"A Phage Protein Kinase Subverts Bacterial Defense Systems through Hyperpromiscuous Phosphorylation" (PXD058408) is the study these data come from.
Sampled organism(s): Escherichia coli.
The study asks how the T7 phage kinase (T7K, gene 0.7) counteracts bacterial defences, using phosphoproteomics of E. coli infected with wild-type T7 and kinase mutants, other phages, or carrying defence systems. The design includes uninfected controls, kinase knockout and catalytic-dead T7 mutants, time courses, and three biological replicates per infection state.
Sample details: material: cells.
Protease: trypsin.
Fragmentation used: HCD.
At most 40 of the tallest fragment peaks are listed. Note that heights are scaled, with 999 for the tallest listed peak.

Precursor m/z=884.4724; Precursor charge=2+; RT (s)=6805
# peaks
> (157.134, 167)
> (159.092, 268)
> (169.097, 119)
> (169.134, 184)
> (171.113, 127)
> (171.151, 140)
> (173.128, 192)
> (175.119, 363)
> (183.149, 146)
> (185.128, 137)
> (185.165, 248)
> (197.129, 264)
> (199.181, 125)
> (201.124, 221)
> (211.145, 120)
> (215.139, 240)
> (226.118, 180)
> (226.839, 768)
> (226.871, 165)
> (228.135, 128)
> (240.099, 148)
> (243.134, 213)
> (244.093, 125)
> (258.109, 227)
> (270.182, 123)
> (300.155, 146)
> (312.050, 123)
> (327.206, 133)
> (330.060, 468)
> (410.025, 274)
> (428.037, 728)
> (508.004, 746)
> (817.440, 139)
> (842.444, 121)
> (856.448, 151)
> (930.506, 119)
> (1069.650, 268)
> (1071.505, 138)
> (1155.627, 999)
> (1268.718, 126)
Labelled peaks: 817.440 y7, 930.506 y8, 1155.627 y10, 1268.718 y11, 243.134 b2, 201.124 y2-NH3, 215.139 a2
Top candidate: ELEQLPQLLEDLEAK
Estimated confidence: good
PTMs: none
Elemental formula: C78H130N18O28
Calculated monoisotopic mass: 1766.9302 Da
Backbone bonds with an ion: 5 of 14
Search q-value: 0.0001
Neutral mass: 1766.930 Da